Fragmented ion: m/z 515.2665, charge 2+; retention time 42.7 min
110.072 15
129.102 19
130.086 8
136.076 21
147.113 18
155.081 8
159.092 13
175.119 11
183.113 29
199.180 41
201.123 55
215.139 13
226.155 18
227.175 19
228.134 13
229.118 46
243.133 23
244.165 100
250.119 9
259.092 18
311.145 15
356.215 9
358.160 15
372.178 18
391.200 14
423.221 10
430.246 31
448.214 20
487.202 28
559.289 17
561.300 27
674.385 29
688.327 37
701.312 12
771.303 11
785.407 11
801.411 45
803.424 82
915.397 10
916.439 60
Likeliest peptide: IDIEEWPK (confidence 99%)
Modified residues: none
Molecular formula: C48H72N10O15
Theoretical neutral mass: 1028.5179 Da
Error: +0.6 ppm
Share of listed intensity explained: 58%
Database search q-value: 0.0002
Source protein: glutathione transferase (GstS1, C3VMN1)
Species: Apis mellifera
Measured neutral mass: 1028.518 Da
Assignments: 244.165 = y2+; 916.439 = y7+; 201.123 = a2+; 229.118 = b2+; 801.411 = y6+; 688.327 = y5+; 430.246 = y3+; 487.202 = DIEE internal; 243.133 = IE internal; 129.102 = y1-H2O+; 226.155 = y2-H2O+; 372.178 = IEE internal; 147.113 = y1+; 259.092 = EE internal; 559.289 = y4+; 358.160 = DIE internal; 159.092 = immonium W; 215.139 = IE-CO internal; 130.086 = y1-NH3+

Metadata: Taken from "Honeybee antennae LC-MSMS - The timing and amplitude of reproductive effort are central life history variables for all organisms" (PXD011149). The sample originates from Apis mellifera. The digest was prepared with trypsin. Run on Q Exactive.